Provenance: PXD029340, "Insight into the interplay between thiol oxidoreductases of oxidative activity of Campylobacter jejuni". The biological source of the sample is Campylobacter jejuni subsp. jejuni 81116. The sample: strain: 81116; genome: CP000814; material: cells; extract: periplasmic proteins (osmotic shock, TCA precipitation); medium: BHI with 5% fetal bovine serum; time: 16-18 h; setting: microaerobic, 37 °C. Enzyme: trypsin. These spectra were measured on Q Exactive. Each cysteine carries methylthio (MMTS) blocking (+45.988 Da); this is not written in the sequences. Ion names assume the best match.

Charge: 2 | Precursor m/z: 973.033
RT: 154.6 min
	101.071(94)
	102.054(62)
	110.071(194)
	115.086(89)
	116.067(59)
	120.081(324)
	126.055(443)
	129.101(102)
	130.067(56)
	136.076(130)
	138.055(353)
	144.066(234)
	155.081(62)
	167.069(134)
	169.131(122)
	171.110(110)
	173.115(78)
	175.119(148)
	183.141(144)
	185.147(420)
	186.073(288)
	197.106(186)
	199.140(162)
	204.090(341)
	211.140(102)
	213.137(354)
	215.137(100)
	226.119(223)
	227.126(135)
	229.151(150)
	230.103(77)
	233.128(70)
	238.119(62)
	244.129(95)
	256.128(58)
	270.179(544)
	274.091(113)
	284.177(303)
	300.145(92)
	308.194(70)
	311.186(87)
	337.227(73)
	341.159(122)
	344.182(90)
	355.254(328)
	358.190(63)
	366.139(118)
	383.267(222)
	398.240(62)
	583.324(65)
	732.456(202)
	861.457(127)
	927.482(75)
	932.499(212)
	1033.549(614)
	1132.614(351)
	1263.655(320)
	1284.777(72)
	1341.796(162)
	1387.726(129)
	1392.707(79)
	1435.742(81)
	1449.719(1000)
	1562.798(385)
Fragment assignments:
101.071 immonium Q
102.054 immonium E
175.119 y1
270.179 b3
383.267 b4
861.457 y7
932.499 y8
1033.549 y9
1132.614 y10
1263.655 y11
1392.707 y12
1449.719 y13
1562.798 y14
Top candidate: VIGLIGEMVTANTLQVMR (prob. 0.65); alternatively VLGLIGEMVTANTLQVMR (prob. 0.35)
I/L variants: identical fragment masses.